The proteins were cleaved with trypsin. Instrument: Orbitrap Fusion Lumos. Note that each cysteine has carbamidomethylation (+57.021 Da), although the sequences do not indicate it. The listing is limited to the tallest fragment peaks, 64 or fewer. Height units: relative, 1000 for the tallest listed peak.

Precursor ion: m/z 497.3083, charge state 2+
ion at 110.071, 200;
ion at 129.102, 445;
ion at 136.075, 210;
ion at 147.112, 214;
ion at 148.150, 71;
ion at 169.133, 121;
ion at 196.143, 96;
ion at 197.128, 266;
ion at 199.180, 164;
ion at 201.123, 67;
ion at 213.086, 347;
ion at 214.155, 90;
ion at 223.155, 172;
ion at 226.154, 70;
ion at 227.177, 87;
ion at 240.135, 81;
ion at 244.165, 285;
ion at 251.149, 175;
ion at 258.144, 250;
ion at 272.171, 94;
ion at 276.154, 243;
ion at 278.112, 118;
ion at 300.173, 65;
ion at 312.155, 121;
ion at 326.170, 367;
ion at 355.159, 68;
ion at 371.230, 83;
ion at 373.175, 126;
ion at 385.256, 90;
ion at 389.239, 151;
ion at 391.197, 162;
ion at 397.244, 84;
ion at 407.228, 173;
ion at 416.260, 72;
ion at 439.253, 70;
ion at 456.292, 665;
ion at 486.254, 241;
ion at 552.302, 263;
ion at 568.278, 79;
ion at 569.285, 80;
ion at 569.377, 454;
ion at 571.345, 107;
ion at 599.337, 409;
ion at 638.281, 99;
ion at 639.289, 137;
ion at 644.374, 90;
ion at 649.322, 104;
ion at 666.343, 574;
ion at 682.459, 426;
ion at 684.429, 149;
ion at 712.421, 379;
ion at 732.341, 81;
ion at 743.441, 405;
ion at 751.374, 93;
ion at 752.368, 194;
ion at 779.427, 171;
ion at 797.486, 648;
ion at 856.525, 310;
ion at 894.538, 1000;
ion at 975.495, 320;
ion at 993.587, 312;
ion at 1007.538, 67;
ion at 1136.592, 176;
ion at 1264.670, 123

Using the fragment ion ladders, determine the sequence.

The precursor's neutral mass is 992.602 Da, given m/z 497.3083 and charge 2+.

y series, reading in from the C-terminus, initial value water plus a proton (19.018):
y2 272.171: +253.153 = perhaps P + R (order unknown)
y3 385.256: +113.085 = L/I
y4 456.292: +71.036 = A
y5 569.377: +113.085 = L/I
y6 682.459: +113.082 = L/I
y7 797.486: +115.027 = D
y8 894.538: +97.052 = P
Spacing between the final y ion and MH+: 99.07 = V

b ladder, read from the N-terminal end, beginning with a proton (1.007):
b2 197.128: +196.121 = perhaps P + V (order unknown)
b3 312.155: +115.027 = D

That gives VPDLLAL[253.153]; these steps do not settle the rest. I and L are not distinguished.

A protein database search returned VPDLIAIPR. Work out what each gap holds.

253.153 Da is PR, whose residues add up to 253.154.
Total: 992.602 Da calculated, 992.602 Da from the precursor.

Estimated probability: 0.99
Explained peaks:
* 169.133 = a2
* 197.128 = b2
* 272.171 = y2
* 312.155 = b3
* 326.170 = internal PDL
* 385.256 = y3
* 407.228 = b4-H2O
* 439.253 = internal PDLI
* 456.292 = y4
* 569.377 = y5
* 682.459 = y6
* 797.486 = y7
* 894.538 = y8